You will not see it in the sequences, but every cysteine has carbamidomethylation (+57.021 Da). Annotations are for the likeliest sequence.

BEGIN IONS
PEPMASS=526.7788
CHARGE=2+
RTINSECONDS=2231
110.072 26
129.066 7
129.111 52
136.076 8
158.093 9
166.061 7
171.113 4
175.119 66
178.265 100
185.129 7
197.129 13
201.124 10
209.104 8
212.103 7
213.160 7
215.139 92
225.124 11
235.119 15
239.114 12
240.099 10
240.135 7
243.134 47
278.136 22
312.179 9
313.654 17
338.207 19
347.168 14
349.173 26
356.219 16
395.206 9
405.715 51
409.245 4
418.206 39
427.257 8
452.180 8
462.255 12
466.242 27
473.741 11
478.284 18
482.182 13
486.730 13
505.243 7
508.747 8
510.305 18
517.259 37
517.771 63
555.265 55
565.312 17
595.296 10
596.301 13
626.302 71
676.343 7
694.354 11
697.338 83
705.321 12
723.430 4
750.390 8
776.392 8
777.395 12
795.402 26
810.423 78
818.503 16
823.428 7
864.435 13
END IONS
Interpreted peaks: {"y1": 175.12, "y3": 347.17, "y4": 418.21, "y5": 555.27, "y5^2": 278.14, "y6": 626.30, "y6^2": 313.65, "y7": 697.34, "y7^2": 349.17, "y8": 810.42, "y8^2": 405.72, "y9^2": 462.26, "b2": 243.13, "b3": 356.22, "b4": 427.26, "y1-NH3": 158.09, "b2-H2O": 225.12, "b3-H2O": 338.21, "b4-H2O": 409.25, "a2": 215.14, "precursor-H2O^2": 517.77, "int AG": 129.07, "int LA": 185.13, "int AH": 209.10, "H immonium": 110.07}
Possible peptides:
  EILAAHAGDR (0.99)
Modified residues: none
Formula: C44H73N15O15
Calculated monoisotopic mass: 1051.5411 Da
Mass error: +1.9 ppm
Matched intensity: 59%
Cleavages seen: 8 of 9
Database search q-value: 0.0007
Source protein: Histidine--tRNA ligase (hisS, Q2KC04)
Location: 536-545
Measured neutral mass: 1051.543 Da
Order not fixed by the main ion series: G8-D9

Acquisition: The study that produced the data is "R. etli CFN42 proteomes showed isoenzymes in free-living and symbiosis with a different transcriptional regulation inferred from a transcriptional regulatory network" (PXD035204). Organism(s): Rhizobium etli CFN 42. Digestion enzyme: trypsin. The peptide ions were fragmented by HCD; the mass spectrometer was LTQ.